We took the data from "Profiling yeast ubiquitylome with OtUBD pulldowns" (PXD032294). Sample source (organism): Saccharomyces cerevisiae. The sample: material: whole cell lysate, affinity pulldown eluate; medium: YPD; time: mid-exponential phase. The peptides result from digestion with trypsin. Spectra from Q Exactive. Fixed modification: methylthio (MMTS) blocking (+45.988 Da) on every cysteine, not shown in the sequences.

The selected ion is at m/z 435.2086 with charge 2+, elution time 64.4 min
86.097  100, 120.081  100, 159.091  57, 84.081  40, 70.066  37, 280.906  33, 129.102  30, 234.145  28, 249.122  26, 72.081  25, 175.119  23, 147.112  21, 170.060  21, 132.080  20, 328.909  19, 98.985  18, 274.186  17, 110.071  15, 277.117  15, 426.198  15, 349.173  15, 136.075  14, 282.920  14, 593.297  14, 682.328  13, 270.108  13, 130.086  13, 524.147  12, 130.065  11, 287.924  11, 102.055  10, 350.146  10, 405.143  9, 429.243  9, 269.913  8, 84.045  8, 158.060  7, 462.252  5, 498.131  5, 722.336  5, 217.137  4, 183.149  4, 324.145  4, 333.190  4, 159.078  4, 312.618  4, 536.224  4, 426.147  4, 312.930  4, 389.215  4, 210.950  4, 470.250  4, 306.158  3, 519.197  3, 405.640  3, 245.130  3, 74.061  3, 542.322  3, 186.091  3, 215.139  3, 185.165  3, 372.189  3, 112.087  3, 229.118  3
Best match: FEMIDSK (99%)
Molecular formula: C38H60N8O13S | Calculated monoisotopic mass: 868.4001 Da | Mass error: +3.0 ppm | Cleavages seen: 6 of 6 | Protein's organism: Saccharomyces cerevisiae | Neutral mass: 868.403 Da | Order taken from the database: none
Matched peaks:
147.112	y1
234.145	y2
349.173	y3
462.252	y4
593.297	y5
722.336	y6
277.117	b2
129.102	y1-H2O
130.086	y1-NH3
249.122	a2
426.198	precursor-H2O²⁺
84.045	immonium E-H2O
84.081	immonium K-NH3
86.097	immonium L/I
102.055	immonium E
120.081	immonium F